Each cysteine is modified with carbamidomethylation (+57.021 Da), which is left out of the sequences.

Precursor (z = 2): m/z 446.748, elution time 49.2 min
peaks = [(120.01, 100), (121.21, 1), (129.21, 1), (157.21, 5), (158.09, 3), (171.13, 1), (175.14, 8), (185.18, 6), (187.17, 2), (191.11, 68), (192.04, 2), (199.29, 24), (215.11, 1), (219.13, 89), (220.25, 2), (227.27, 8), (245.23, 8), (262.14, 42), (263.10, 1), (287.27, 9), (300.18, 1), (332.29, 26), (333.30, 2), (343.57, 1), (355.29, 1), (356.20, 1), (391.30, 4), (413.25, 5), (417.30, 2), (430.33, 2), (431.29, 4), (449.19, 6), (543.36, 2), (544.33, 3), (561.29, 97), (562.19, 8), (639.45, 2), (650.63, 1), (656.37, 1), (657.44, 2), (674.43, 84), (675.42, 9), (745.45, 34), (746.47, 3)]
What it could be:
  FALIGESR 99%
Formula: C40H65N11O12; Theoretical neutral mass: 891.4814 Da; Bonds covered: 6 of 7; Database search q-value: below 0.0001; From protein: Uncharacterized protein (SPN3US_0065, G5DEF8); Species: Salmonella phage; Measured neutral mass: 891.481 Da
Interpreted peaks: 157.21 (y1-H2O); 175.14 (y1); 191.11 (a2); 219.13 (b2); 245.23 (y2-NH3); 262.14 (y2); 332.29 (b3); 391.30 (y3); 431.29 (y4-NH3); 544.33 (y5-NH3); 561.29 (y5); 562.19 (y5 M+1); 674.43 (y6); 675.42 (y6 M+1); 745.45 (y7); 746.47 (y7 M+1)

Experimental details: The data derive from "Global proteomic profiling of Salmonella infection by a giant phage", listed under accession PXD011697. organism=Salmonella phage SPN3US. Conditions of this sample: material: cells; medium: M9CA medium with glucose. Proteolytic enzyme: trypsin. Tandem mass spectra were obtained on Orbitrap Fusion Lumos. MS2 resolution: low (0.5 m/z tolerance).